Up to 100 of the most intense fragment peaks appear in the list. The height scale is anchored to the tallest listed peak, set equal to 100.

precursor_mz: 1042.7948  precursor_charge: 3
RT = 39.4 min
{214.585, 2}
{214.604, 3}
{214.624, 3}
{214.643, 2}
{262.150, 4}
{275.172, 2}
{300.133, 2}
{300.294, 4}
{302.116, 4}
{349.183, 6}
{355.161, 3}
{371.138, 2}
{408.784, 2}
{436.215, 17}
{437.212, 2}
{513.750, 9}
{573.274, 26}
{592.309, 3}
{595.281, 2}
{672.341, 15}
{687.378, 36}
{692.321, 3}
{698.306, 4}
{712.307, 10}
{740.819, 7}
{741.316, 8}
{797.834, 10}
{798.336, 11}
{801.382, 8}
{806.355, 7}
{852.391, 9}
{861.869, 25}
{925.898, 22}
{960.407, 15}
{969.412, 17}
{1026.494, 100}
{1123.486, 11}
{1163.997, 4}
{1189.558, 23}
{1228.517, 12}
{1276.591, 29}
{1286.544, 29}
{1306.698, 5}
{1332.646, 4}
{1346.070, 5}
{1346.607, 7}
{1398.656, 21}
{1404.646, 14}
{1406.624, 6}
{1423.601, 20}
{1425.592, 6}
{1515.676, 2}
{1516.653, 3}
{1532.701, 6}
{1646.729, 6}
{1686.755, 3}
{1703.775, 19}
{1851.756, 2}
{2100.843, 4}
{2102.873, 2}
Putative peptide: (+42.01)-MQSFREQSSYHGNQQSYPQEVHSSSR
Match probability: 0.99
Modifications: acetylation on the N-terminus
Share of listed intensity explained: 77%
Bond coverage: 17 of 25
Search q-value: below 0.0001
Measured neutral mass: 3125.363 Da
Peak assignments: 262.150 y2; 302.116 b2; 349.183 y3; 355.161 int(PQE); 371.138 b3-H2O; 436.215 y4; 513.750 y9++; 573.274 y5; 595.281 y10++; 672.341 y6; 692.321 b5; 712.307 b11++; 740.819 b12++; 741.316 b12++ M+1; 797.834 b13++; 798.336 b13++ M+1; 801.382 y7; 852.391 y15++; 861.869 b14++; 925.898 b15++; 960.407 b16-H2O++; 969.412 b16++; 1026.494 y9; 1123.486 b9; 1189.558 y10; 1276.591 y11; 1286.544 b10; 1346.070 b22++; 1404.646 y12; 1423.601 b11; 1515.676 y13-NH3; 1532.701 y13; 1646.729 y14; 1686.755 y15-NH3; 1703.775 y15

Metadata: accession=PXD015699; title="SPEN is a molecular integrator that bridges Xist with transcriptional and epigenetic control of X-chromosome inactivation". This sample is of Mus musculus origin. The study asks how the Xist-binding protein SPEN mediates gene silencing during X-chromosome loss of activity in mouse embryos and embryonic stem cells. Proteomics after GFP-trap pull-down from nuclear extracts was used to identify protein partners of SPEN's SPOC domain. The proteins underwent trypsin digestion. How were the spectra acquired? On Q Exactive HF-X, using HCD.